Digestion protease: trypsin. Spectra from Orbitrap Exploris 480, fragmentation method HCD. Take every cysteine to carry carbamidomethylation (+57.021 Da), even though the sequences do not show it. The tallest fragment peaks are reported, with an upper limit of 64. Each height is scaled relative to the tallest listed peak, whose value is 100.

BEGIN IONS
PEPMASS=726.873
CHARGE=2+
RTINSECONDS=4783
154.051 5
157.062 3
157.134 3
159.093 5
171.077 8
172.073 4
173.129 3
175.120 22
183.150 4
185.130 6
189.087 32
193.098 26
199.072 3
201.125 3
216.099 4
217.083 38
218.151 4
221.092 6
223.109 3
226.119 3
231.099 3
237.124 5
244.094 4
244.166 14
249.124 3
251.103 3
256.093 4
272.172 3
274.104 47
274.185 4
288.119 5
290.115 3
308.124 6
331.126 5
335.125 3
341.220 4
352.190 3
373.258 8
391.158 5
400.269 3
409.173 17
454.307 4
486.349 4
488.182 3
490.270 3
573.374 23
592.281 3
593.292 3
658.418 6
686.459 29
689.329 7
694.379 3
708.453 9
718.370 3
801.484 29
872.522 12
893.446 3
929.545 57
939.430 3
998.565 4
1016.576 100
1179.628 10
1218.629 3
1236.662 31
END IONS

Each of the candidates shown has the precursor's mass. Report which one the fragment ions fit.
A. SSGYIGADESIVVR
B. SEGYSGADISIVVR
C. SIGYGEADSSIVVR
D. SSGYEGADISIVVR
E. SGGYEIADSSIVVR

B fits best.

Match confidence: 99%
Annotated peaks:
173.129  int. IS-28
175.120  y1
189.087  a2
193.098  int. GY-28
199.072  b2-18
201.125  int. IS
216.099  int. SGA
217.083  b2
221.092  int. GY
223.109  int. YS-28
244.094  int. GAD
251.103  int. YS
256.093  b3-18
274.104  b3
274.185  y2
290.115  int. GYS-18
308.124  int. GYS
331.126  int. SGAD
373.258  y3
573.374  y5
686.459  y6
801.484  y7
872.522  y8
929.545  y9
998.565  y10-18
1016.576  y10
1236.662  y12